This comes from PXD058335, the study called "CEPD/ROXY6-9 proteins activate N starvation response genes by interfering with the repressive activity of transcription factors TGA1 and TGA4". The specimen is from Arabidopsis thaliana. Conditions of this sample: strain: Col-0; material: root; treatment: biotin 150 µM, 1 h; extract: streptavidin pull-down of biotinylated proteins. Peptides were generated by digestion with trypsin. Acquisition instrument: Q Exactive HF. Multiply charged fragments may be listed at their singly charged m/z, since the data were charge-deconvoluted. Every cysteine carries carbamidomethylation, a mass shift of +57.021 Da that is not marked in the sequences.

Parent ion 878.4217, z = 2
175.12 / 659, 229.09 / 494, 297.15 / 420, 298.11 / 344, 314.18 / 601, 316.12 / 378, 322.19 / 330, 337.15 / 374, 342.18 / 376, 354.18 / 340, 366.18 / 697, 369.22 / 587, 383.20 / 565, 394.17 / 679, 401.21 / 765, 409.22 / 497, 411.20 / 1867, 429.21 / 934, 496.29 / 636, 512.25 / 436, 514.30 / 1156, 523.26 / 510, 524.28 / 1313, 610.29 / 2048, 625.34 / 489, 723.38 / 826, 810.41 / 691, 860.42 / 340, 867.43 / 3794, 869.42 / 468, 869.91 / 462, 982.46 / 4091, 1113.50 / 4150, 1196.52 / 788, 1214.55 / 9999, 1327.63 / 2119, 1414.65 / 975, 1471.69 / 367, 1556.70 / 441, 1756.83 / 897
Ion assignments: y11 (1214.55); y10 (1113.50); y9 (982.46); y8 (867.43); y12 (1327.63); y5 (610.29); b6-H2O (411.20); b7-H2O (524.28); y13 (1414.65); b6 (429.21); y6 (723.38); a6 (401.21); y7 (810.41); y1 (175.12); a5 (314.18); y4 (523.26); y3 (409.22); int(GGGG) (229.09); p-H2O++ (869.42); p-NH3++ (869.91); b5 (342.18); y14 (1471.69); y2 (322.19)
ID: LGGGGSITMDGSISNSFR, 99%
Theoretical neutral mass: 1754.8257 Da | Bonds covered: 14 of 17 | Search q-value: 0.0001